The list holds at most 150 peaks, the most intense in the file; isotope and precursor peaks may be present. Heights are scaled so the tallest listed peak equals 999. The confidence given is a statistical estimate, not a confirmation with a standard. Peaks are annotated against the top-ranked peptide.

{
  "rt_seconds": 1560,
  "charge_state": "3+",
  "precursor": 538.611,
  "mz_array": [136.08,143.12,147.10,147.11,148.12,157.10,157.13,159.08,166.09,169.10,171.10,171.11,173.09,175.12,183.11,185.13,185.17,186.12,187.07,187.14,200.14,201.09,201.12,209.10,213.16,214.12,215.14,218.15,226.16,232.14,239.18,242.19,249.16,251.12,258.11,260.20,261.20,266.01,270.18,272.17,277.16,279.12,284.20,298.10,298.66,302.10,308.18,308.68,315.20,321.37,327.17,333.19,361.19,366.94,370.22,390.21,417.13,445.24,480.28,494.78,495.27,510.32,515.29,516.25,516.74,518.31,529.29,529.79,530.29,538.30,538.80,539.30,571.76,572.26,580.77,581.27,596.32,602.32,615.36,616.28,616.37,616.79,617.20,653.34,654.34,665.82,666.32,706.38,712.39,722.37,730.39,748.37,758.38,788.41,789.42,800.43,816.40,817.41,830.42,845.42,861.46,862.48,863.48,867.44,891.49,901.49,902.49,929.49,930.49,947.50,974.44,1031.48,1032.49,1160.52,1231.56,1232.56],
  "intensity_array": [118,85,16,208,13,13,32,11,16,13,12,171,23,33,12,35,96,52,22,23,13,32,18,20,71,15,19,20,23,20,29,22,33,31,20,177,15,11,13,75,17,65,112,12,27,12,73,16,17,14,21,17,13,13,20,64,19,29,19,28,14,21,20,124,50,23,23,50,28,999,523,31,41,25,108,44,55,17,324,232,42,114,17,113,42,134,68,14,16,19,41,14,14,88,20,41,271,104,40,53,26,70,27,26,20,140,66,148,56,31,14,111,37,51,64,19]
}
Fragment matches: 175.12 (y1 +R), 232.14 (y2 +G), 333.19 (y3 +T), 390.21 (y4 +G), 518.31 (y5 +K), 615.36 (y6 +P), 308.18 (y6++), 730.39 (y7 +D), 845.42 (y8 +D), 1031.48 (y10 +GE), 516.25 (y10++), 1160.52 (y11 +E), 580.77 (y11++), 1231.56 (y12 +A), 616.28 (y12++), 665.82 (y13++ +V), 722.37 (y14++ +I), 171.11 (b2 +VA), 284.20 (b3 +I), 571.76 (y11-H2O++), 143.12 (a2), 258.11 (AEG internal), 302.10 (GED internal), 417.13 (GEDD internal), 308.68 (y6++ isotope), 516.74 (y10++ isotope), 572.26 (y11-H2O++ isotope), 581.27 (y11++ isotope), 616.79 (y12++ isotope), 666.32 (y13++ isotope), 1032.49 (y10 isotope)
First choice: VAIVAEGEDDPKGTGR
Conf.: very strong
Could also be: none
Molecular formula: C67H112N20O26
Calculated mass: 1612.8057 Da
Explained intensity: 32%
Cleavages seen: 13 of 15
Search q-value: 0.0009
Residues the ladder does not order: V1-A2, G7-E8

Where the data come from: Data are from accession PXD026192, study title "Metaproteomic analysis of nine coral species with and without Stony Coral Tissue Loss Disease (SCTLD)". Conditions of this sample: organism: Pseudodiploria strigosa; material: coral nubbin (tissue with skeleton). The peptides come from proteins digested with trypsin. The instrument was Orbitrap Fusion Lumos.